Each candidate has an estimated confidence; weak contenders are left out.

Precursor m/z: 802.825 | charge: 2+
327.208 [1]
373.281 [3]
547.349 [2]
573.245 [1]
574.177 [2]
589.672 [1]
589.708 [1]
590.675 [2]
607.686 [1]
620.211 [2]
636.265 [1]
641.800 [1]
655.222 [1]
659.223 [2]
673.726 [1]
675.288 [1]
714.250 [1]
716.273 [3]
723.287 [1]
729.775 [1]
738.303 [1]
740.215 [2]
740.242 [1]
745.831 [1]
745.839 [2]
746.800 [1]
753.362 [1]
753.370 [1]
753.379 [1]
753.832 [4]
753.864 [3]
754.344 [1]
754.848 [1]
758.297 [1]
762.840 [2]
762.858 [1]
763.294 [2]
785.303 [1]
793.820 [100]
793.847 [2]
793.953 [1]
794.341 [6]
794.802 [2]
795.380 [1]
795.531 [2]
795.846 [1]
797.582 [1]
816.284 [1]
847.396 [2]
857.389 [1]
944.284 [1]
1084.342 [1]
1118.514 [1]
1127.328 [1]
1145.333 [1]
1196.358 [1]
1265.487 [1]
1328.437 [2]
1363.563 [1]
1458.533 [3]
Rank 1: ENY(+79.97)DRGY(+79.97)SSLLK
Confidence: 99%
Modified residues: phosphorylation on Y3 and phosphorylation on Y7
Explained intensity: 63%
Backbone bonds with an ion: 7 of 11
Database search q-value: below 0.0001
Source protein: Probable ATP-dependent RNA helicase DDX5 (DDX5, P17844)
Taxon: Homo sapiens
Neutral mass: 1603.635 Da
Stretches of unproven order: N2-Y3, D4-R5, G6-Y7
Assigned peaks: 373.281 (y_3); 547.349 (y_5); 607.686 (b_9-H2O(2+)); 729.775 (b_11(2+)); 738.303 (y_11(2+)); 740.242 (b_5-H2O); 753.832 (p-H3PO4(2+)); 793.820 (p-H2O(2+)); 847.396 (y_7); 1118.514 (y_9); 1127.328 (b_8-H2O); 1145.333 (b_8); 1458.533 (b_11)

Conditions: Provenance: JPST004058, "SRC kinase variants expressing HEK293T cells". Biological source: Homo sapiens. Sample details: strain: HEK293T; material: cell lysate; extract: TiO2 phosphopeptide enrichment. The digest was prepared with trypsin.